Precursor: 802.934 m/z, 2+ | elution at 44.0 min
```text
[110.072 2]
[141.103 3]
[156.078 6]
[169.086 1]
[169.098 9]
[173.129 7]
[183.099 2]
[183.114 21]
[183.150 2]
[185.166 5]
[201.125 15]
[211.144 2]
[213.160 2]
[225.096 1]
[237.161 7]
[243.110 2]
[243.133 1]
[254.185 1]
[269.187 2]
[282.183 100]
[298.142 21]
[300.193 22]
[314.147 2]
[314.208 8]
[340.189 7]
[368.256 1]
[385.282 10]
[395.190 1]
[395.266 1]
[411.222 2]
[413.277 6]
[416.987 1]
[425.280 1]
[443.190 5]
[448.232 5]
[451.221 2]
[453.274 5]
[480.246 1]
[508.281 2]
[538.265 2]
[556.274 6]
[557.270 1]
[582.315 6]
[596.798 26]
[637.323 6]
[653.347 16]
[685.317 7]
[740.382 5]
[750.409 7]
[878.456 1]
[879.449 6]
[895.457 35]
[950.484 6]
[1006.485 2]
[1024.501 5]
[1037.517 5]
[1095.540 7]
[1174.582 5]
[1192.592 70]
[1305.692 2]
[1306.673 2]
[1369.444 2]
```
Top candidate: VTVLPAEPIEIEASH, very high, 99%
Modifications: none
Chemical formula: C72H117N17O24
Theoretical neutral mass: 1603.8457 Da
Backbone bonds with an ion: 12 of 14
Protein match: Ras association domain-containing protein 8 (RASSF8, Q8NHQ8)
Observed mass: 1603.853 Da
Marked peaks:
imm H	110.072
internal PA-28	141.103
y(1)	156.078
internal PA	169.098
a(2)	173.129
b(2)-18	183.114
internal LP-28	183.150
internal VL-28	185.166
b(2)	201.125
internal LP	211.144
internal VL	213.160
y(2)	243.110
internal IE	243.133
b(3)-18	282.183
internal PAE	298.142
b(3)	300.193
y(3)	314.147
internal TVL	314.208
internal EPI	340.189
a(4)	385.282
b(4)-18	395.266
b(4)	413.277
y(4)	443.190
y(8)(2+)	448.232
internal PIEI	453.274
internal PAEPI	508.281
y(5)-18	538.265
y(5)	556.274
internal PIEIE	582.315
y(11)(2+)	596.798
internal PAEPIE	637.323
y(12)(2+)	653.347
y(6)	685.317
y(8)	895.457
y(9)-18	1006.485
y(9)	1024.501
y(10)	1095.540
y(11)-18	1174.582
y(11)	1192.592

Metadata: This sample is of Homo sapiens origin. Spectra were acquired by HCD fragmentation.